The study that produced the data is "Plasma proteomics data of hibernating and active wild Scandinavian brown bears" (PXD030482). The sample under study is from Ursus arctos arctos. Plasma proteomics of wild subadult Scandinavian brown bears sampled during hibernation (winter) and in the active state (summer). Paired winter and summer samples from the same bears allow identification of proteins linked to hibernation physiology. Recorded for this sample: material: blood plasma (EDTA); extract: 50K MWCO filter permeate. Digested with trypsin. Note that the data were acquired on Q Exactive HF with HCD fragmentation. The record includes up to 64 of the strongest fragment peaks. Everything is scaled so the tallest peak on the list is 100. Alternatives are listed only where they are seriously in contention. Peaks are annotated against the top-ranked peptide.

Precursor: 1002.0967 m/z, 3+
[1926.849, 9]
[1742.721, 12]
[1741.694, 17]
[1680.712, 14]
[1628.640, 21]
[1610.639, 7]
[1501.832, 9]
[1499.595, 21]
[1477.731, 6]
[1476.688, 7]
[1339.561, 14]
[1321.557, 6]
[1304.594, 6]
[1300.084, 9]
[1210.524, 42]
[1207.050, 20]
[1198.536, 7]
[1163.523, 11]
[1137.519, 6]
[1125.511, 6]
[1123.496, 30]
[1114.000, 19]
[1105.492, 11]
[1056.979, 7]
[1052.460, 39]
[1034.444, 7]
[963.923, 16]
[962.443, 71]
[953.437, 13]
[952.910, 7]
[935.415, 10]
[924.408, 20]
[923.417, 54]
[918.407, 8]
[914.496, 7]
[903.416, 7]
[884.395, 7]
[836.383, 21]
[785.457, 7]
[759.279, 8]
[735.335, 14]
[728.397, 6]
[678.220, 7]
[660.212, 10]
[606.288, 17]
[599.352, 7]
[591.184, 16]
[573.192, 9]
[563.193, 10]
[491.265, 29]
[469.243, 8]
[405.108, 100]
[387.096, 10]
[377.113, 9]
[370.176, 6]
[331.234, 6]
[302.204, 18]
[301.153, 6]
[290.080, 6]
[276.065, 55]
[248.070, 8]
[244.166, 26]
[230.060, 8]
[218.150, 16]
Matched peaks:
y2 218.150
y3 331.234
y4 491.265
y5 606.288
y6 735.335
y7 836.383
y8 923.417
y9 1052.460
y10 1123.496
y11 1210.524
y12 1339.561
y13 1499.595
y14 1628.640
y16++ 935.415
y17 1926.849
y17++ 963.923
y19++ 1056.979
y20++ 1114.000
y21++ 1163.523
y22++ 1207.050
y23++ 1300.084
b2 276.065
b3 405.108
b4 591.184
b5 678.220
y9-H2O 1034.444
y10-H2O 1105.492
y12-H2O 1321.557
y14-H2O 1610.639
y22-NH3++ 1198.536
b3-H2O 387.096
b5-H2O 660.212
b6-H2O 759.279
a2 248.070
a3 377.113
a4 563.193
internal EC[+57.0215] 290.080
internal SVN 301.153
First choice: C[+57.0215]DEWSVNSVGKIEC[+57.0215]ESAESTEDC[+57.0215]IAK at M+1 (confidence 99%)
Mods: carbamidomethylation on C1, carbamidomethylation on C14 and carbamidomethylation on C23 | Elemental formula: C121H191N33O50S3 | Calculated mass: 3002.2580 Da | Intensity explained: 69% | Bond coverage: 21 of 25 | Measured neutral mass: 3003.268 Da (M+1 peak) | Order not shown by the fragments: C1-D2, S8-V9, K11-I12, A25-K26